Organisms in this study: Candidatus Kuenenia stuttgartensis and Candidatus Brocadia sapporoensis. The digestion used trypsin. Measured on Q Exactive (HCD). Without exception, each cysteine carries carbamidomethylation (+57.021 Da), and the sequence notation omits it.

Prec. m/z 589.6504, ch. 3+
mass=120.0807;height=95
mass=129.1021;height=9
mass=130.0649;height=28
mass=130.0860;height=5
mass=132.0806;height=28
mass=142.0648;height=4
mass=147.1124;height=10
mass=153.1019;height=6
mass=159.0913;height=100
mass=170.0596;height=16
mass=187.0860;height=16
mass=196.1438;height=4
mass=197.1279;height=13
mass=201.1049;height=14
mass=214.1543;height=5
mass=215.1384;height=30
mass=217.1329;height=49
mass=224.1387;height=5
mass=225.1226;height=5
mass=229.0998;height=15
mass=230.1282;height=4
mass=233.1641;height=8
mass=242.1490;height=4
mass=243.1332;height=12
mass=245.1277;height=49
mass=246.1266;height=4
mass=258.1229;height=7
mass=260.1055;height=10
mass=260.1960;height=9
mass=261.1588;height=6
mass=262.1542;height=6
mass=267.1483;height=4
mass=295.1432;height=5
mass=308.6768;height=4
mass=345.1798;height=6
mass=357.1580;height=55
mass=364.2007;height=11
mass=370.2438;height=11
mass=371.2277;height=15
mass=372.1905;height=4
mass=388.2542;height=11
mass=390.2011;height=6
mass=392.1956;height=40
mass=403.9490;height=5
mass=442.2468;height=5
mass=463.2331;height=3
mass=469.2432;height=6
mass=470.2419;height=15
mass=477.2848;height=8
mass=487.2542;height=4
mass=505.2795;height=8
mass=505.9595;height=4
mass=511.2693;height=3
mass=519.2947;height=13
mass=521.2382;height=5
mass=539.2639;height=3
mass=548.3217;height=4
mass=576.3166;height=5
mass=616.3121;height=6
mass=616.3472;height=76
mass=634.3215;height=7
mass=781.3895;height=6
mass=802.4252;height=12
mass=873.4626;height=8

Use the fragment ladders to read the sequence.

In neutral form, the 3+ precursor at m/z 589.6504 has a mass of 1765.929 Da.

y series read C-terminus first; origin at water plus a proton (19.018):
y1 147.1124: +128.0946 = K
y2 260.1960: +113.0836 = L/I
y3 388.2542: +128.0582 = Q
y4 519.2947: +131.0405 = M
y5 616.3472: +97.0525 = P
y6 802.4252: +186.0780 = W
y7 873.4626: +71.0374 = A
Difference between MH+ and the last y ion: 893.47 = a gap (residues unknown)

The b ions, taken from the N-terminus, build up from a proton (1.007):
b2 243.1332: +242.1259 = a gap that could be E + L/I, or K + N
b3 390.2011: +147.0679 = F
b4 487.2542: +97.0531 = P
b5 634.3215: +147.0673 = F
b6 781.3895: +147.0680 = F

b 781.3895 plus y 873.4626 differs from the neutral mass plus two protons by 113.09 = L/I

Sequence with mass gaps: <gap 242.1259>FPFFLAWPMQLK. L = Leu or Ile.

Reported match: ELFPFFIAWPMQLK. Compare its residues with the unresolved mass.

EL weighs 242.127, for the gap of 242.1259.
Whole peptide: calculated 1765.927 Da, measured 1765.929.

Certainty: near certain, 99%
Assigned peaks:
| m/z | ion |
|---|---|
| 120.0807 | immonium F |
| 129.1021 | y1-H2O |
| 130.0860 | y1-NH3 |
| 147.1124 | y1 |
| 159.0913 | immonium W |
| 201.1049 | internal PM-CO |
| 214.1543 | internal QL-CO |
| 215.1384 | a2 |
| 217.1329 | internal FP-CO |
| 225.1226 | b2-H2O |
| 229.0998 | internal PM |
| 230.1282 | internal AW-CO |
| 233.1641 | internal LF-CO |
| 242.1490 | internal QL |
| 243.1332 | b2 |
| 245.1277 | internal FP |
| 258.1229 | internal AW |
| 260.1055 | internal MQ |
| 260.1960 | y2 |
| 261.1588 | internal LF |
| 267.1483 | internal FF-CO |
| 295.1432 | internal FF |
| 308.6768 | y5(2+) |
| 357.1580 | internal PMQ |
| 370.2438 | y3-H2O |
| 371.2277 | y3-NH3 |
| 372.1905 | b3-H2O |
| 388.2542 | y3 |
| 390.2011 | b3 |
| 392.1956 | internal FPF |
| 469.2432 | b4-H2O |
| 470.2419 | internal PMQL |
| 487.2542 | b4 |
| 505.2795 | internal LFPF |
| 519.2947 | y4 |
| 539.2639 | internal FPFF |
| 576.3166 | internal PFFIA |
| 616.3121 | b5-H2O |
| 616.3472 | y5 |
| 634.3215 | b5 |
| 781.3895 | b6 |
| 802.4252 | y6 |
| 873.4626 | y7 |